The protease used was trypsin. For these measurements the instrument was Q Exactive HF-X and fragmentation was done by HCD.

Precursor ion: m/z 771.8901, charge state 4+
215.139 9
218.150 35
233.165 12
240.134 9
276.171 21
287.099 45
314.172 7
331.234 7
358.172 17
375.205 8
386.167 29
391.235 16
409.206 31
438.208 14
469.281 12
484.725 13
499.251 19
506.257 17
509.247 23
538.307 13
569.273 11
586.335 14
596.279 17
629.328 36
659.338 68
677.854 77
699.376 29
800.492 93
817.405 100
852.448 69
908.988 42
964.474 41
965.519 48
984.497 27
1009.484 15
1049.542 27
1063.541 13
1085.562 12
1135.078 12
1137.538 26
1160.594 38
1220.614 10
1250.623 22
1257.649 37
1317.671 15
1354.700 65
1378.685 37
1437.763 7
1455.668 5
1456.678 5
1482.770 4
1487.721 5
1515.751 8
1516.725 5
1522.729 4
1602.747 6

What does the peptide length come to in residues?
Number of residues: 29.

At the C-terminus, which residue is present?
Lysine, i.e. K.

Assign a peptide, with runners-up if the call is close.
HASAAASKEDSWTLFKPPPVFPVDNSSAK - 99%

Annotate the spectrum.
[(218.15, "y2"), (506.26, "y5"), (817.41, "y8"), (409.21, "y8(2+)"), (964.47, "y9"), (1063.54, "y10"), (1160.59, "y11"), (1257.65, "y12"), (629.33, "y12(2+)"), (1354.70, "y13"), (677.85, "y13(2+)"), (438.21, "b5"), (509.25, "b6"), (596.28, "b7"), (484.73, "b10(2+)"), (1602.75, "b15"), (215.14, "internal-TL"), (276.17, "internal-FK"), (391.24, "internal-PPPV")]
Further peaks fit a co-eluting peptide: DGNVLLHEMQIQHPTASLIAK [z=3] - b3 287.10, y3 331.23, b4 386.17, b5 499.25, y8 800.49, b9 1009.48, b10 1137.54, b11 1250.62, b12 1378.69